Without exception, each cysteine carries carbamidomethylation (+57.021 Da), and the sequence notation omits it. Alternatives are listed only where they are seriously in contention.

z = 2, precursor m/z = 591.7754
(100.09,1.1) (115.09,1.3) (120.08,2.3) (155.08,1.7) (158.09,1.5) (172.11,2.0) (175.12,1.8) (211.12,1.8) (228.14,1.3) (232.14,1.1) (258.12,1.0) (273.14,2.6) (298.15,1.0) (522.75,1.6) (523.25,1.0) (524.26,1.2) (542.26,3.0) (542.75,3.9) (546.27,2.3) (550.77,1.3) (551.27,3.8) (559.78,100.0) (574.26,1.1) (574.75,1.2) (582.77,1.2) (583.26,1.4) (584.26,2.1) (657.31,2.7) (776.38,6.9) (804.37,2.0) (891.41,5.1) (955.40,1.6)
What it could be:
1. GR[Methyl]GGGSGNFM[Oxidation]GR 90%
PTMs: methylation on R2 and oxidation on M10; Precursor error: +0.2 ppm; Backbone bonds with an ion: 5 of 11; Species: Homo sapiens; Precursor neutral mass: 1181.536 Da; Order not fixed by the main ion series: G1-R2, G3-N8
Ions assigned: 120.08: imm F; 158.09: y1-NH3; 175.12: y1; 211.12: b2-NH3; 228.14: b2; 232.14: y2; 559.78: parent-CH4SO++; 582.77: parent-H2O++; 583.26: parent-NH3++; 657.31: b8; 776.38: a9; 804.37: b9; 891.41: y10-CH4SO; 955.40: y10

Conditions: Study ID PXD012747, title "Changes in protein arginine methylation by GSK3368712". Sample: Homo sapiens. Protease: trypsin. The experiment used HCD for fragmentation.